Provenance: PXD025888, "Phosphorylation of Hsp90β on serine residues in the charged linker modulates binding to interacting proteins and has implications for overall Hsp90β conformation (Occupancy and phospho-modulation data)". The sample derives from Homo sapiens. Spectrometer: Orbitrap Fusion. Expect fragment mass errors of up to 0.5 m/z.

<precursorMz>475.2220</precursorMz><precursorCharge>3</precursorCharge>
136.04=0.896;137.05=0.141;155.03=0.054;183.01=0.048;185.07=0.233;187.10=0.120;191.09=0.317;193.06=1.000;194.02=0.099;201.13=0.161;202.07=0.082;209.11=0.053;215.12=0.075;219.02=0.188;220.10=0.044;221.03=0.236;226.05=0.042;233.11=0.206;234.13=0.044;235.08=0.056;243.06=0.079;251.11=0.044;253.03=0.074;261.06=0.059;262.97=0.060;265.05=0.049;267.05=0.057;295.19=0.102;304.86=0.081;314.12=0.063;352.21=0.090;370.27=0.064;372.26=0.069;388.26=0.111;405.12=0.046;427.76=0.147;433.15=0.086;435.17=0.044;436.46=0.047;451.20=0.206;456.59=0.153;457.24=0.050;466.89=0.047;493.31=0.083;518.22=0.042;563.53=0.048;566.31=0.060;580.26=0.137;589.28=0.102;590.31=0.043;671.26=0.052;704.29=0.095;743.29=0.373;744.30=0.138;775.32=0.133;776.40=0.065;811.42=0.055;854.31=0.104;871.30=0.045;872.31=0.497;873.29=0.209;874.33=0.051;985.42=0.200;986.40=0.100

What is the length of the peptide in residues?
Length: 11 residues.

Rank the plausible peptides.
GYAFIEYEHER(+10)
Confidence in the match: 99%

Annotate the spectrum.
- 185.07: y1
- 314.12: y2
- 451.20: y3
- 226.05: y3(2+)
- 580.26: y4
- 743.29: y5
- 872.31: y6
- 985.42: y7
- 493.31: y7(2+)
- 221.03: b2
- 433.15: y3-H2O
- 854.31: y6-H2O
- 427.76: y6-H2O(2+)
- 193.06: a2
- 136.04: imm Y
- 744.30: y5 M+1
- 873.29: y6 M+1
- 986.40: y7 M+1

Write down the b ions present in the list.
b2.

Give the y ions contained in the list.
y1, y2, y3, y4, y5, y6 and y7.

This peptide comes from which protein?
U1 small nuclear ribonucleoprotein 70 kDa (SNRNP70, P08621), residues 145 to 155.

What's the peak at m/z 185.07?
m/z 185.07: y1, the last residue (R), charge 1+.